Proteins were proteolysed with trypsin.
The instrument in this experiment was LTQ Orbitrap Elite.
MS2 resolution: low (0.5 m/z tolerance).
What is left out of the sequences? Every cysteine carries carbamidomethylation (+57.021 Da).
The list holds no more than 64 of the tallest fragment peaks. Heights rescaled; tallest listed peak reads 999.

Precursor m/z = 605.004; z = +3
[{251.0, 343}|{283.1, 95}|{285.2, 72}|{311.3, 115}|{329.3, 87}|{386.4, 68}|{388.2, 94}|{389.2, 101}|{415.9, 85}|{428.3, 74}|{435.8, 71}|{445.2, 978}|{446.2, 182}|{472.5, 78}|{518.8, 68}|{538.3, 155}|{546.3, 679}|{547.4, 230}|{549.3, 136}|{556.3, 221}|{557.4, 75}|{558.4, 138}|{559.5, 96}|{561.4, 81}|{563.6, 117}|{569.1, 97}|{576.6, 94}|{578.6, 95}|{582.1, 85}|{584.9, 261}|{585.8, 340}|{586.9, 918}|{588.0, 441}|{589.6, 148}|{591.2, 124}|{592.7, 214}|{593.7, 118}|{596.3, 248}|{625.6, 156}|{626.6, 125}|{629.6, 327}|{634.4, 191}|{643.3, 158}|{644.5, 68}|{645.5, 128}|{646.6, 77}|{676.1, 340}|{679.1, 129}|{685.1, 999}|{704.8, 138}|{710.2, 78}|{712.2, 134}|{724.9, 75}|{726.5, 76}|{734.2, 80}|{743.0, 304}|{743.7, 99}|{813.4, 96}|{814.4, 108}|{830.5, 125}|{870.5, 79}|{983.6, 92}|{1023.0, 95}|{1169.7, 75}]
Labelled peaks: 388.2 (y3), 445.2 (y4), 546.3 (y5), 645.5 (y6), 830.5 (y9), 415.9 (y9 2+), 472.5 (y10 2+), 585.8 (y13 2+), 629.6 (y14 2+), 679.1 (y15 2+), 743.0 (y17 2+), 329.3 (b4), 556.3 (b7), 643.3 (b8), 870.5 (b11), 435.8 (b11 2+), 983.6 (b12), 549.3 (b14 2+), 584.9 (b15 2+), 634.4 (b16 2+), 685.1 (b17 2+), 428.3 (y4-NH3), 813.4 (y9-NH3), 538.3 (b7-H2O), 625.6 (b16-H2O 2+), 676.1 (b17-H2O 2+), 446.2 (y4 M+1), 547.4 (y5 M+1), 644.5 (b8 M+1)
Candidates: {"GASIGAVSGAVIGGAVTGNVR": 0.99}
Chemical formula: C76H133N25O26
Monoisotopic mass: 1811.9854 Da
Matched intensity: 57%
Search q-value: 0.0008
Residues whose order the peaks leave open: G1-I4, G5-A6, G9-V11, N19-R21